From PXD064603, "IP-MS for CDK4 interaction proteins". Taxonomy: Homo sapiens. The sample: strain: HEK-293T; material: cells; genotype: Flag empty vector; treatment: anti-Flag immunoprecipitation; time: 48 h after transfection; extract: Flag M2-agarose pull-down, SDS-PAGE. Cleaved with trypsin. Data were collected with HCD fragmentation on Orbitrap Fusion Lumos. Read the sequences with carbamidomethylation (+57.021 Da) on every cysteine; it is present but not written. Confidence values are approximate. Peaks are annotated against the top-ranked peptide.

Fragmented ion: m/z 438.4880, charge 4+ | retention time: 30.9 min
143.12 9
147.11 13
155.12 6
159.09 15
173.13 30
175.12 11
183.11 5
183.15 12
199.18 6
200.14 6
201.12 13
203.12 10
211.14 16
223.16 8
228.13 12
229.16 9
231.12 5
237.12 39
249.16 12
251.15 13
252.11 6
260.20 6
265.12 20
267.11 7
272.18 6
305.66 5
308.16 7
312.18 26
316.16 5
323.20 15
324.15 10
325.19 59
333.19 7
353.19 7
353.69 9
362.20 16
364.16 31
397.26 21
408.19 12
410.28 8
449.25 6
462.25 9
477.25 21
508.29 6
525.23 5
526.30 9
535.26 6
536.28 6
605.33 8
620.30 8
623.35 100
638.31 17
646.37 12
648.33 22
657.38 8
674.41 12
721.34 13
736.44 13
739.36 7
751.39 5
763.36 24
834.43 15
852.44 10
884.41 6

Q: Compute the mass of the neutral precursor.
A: Multiplying (m/z − 1.00728) by 4 gives a neutral mass of 1749.923 Da.

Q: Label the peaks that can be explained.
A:
  147.11 y1 +K
  260.20 y2 +I
  397.26 y3 +H
  526.30 y4 +E
  623.35 y5 +P
  312.18 y5^2
  736.44 y6 +I
  638.31 b5
  751.39 b6 +I
  852.44 b7 +T
  508.29 y4-H2O
  620.30 b5-H2O
  834.43 b7-H2O
  272.18 a2
  364.16 int. PEH
  477.25 int. IPEH
  159.09 imm. W

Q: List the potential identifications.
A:
1. LWHNSITYIPEHIK (firm)

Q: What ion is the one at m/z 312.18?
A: The annotation at m/z 312.18 is y5^2, which stands for the last 5 residues (PEHIK), charge 2+.

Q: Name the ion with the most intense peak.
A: m/z 623.35 = y5; the last 5 residues (PEHIK), charge 1+.

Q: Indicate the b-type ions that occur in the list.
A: b5, b6 and b7.